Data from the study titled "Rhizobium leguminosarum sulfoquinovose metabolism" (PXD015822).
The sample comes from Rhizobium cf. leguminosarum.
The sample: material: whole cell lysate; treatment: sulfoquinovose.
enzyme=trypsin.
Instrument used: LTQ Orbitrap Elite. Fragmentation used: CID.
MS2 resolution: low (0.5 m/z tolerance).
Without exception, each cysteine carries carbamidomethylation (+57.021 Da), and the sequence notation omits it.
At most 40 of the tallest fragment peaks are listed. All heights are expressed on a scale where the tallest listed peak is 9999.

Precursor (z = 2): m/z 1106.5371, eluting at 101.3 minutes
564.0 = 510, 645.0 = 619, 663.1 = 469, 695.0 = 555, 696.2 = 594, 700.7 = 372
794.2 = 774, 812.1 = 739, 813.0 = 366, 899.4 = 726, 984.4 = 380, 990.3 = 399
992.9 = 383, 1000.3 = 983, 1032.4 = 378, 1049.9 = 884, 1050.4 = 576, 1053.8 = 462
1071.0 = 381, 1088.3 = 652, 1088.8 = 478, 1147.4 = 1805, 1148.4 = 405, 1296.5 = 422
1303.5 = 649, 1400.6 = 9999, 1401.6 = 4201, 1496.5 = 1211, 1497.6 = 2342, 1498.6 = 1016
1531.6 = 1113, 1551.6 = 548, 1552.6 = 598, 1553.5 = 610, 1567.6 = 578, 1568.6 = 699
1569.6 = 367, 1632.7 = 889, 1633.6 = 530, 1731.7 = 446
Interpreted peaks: y9 at 899.4, y10 +T at 1000.3, y11 +F at 1147.4, y13 +GV at 1303.5, y14 +P at 1400.6, y14 2+ at 700.7, y15 +M at 1531.6, y16 +T at 1632.7, y17 +V at 1731.7, b7 at 812.1, b6-H2O at 663.1, b7-H2O at 794.2, b7 M+1 at 813.0, y11 M+1 at 1148.4, y14 M+1 at 1401.6, y16 M+1 at 1633.6
Candidate: EYGMVTMPGVFTPTEALAAAR
Confidence: 0.90
Monoisotopic mass: 2211.0704 Da; Mass error: -4.9 ppm; Bonds covered: 8 of 20; Measured neutral mass: 2211.060 Da; Residues whose order the peaks leave open: E1-M4, G9-V10, P13-R21